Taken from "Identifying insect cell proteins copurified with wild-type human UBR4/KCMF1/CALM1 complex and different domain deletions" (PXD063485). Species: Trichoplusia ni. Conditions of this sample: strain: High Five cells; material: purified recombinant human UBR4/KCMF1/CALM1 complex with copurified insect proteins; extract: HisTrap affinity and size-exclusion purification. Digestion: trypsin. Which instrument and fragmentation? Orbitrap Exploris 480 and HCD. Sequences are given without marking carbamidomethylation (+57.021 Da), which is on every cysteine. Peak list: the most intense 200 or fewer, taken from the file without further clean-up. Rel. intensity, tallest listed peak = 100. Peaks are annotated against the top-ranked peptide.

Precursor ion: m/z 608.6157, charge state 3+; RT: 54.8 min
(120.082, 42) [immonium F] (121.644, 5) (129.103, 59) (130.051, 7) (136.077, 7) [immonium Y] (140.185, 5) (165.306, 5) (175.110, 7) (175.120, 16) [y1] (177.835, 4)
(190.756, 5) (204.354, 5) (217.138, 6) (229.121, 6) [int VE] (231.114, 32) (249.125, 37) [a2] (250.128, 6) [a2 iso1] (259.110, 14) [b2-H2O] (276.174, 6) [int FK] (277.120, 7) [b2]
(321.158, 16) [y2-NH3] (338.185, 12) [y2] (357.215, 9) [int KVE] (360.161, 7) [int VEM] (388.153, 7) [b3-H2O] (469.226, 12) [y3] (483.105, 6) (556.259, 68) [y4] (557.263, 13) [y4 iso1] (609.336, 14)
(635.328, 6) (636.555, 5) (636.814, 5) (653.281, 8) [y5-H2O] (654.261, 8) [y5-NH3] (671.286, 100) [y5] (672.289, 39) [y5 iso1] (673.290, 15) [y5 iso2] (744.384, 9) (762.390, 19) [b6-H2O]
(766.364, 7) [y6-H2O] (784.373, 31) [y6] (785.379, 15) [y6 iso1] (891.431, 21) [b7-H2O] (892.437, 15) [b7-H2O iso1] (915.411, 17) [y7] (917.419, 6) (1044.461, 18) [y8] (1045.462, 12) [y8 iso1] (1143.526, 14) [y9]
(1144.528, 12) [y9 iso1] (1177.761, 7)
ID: EFEFKVEMIDSMYR
Match probability: 0.99
Also possible: none in contention
Theoretical neutral mass: 1822.8270 Da; Error: -0.9 ppm; Cleavages seen: 10 of 13; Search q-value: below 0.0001; Protein: Eukaryotic translation initiation factor 3 subunit E (LOC113502235, A0A7E5WFR3); Protein positions: 125-138